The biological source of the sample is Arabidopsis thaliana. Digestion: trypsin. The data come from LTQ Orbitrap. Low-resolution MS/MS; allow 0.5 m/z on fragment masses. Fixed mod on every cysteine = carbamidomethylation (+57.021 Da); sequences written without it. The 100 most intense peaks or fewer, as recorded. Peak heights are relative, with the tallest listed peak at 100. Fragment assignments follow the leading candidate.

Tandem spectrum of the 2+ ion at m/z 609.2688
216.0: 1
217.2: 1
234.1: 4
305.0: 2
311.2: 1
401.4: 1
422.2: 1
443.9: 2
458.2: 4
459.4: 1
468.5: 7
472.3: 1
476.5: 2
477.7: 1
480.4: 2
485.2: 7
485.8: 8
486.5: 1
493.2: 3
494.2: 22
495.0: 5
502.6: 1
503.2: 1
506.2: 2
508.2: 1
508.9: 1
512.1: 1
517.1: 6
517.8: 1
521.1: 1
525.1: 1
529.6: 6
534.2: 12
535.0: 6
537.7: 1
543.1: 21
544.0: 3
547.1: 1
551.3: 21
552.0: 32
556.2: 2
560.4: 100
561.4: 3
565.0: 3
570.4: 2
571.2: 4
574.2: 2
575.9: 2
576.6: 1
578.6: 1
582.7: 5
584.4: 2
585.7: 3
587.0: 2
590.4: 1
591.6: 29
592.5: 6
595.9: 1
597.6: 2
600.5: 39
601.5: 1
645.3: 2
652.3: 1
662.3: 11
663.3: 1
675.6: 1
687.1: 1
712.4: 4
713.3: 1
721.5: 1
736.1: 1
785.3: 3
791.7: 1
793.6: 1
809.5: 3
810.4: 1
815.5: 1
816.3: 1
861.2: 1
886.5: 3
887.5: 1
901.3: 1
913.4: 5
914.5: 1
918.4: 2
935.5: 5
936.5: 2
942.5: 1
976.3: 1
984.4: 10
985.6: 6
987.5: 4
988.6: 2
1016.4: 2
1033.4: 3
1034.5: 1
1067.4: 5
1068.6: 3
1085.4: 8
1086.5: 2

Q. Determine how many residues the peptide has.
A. The peptide is 11 residues long.

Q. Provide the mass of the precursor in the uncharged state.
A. 1216.523 Da, where the mass equals 2 times (m/z − 1.00728).

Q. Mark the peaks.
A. {"560.4": "precursor-98^2", "600.5": "precursor-18^2", "494.2": "b10-98^2", "662.3": "y6", "984.4": "b9", "1085.4": "b10", "985.6": "b9 isotope", "1067.4": "b10-18", "913.4": "b8", "935.5": "y9-98", "234.1": "y2", "458.2": "b5-98", "987.5": "b10-98", "712.4": "b6", "1033.4": "y9", "809.5": "y7", "886.5": "b9-98", "305.0": "y3", "506.2": "y5", "936.5": "y9-98 isotope", "1086.5": "b10 isotope", "988.6": "b10-98 isotope", "815.5": "b8-98", "663.3": "y6 isotope", "887.5": "b9-98 isotope", "1034.5": "y9 isotope", "914.5": "b8 isotope", "713.3": "b6 isotope", "810.4": "y7 isotope", "311.2": "b4-98"}

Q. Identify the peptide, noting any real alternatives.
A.
  ALGS[+79.9663]FRSNATN, 0.99

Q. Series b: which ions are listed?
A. b6, b8, b9 and b10.

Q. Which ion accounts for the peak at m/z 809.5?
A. m/z 809.5 represents y7, namely the last 7 residues (FRSNATN), charge 1+.

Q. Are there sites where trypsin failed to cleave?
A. 1 missed, following R6.

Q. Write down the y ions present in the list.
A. y2, y3, y5, y6, y7 and y9.